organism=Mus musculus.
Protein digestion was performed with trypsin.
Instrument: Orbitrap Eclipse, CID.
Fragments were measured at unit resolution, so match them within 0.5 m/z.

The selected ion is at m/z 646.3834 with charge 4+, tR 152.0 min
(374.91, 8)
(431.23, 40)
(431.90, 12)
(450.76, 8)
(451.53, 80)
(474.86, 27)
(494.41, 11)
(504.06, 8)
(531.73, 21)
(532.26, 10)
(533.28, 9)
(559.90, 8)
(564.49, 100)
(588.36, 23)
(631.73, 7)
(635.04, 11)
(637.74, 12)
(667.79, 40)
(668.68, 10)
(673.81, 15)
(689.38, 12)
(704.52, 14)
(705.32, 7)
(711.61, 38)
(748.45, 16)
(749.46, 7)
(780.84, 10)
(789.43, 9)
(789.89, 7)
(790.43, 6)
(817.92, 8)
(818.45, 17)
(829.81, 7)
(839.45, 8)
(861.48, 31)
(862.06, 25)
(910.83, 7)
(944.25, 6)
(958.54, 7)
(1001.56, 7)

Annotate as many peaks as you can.
mz,ion
451.53,y1+ +K[TMTpro]
564.49,y2+ +L
559.90,y8++
704.52,y11++ +DSS
817.92,y14++ +GGL
748.45,b4+
374.91,b4++
689.38,b11++
839.45,b14++ +SLV
789.43,y13++ or b13++
861.48,b5+ or y15++
749.46,b4+ M+1

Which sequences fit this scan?
[TMTpro]-IGC[Carbamidomethyl]LLSGGLDSSLVAASLLK[TMTpro]
Probability: 99%
Lower-ranked matches: none found

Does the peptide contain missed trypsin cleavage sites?
No.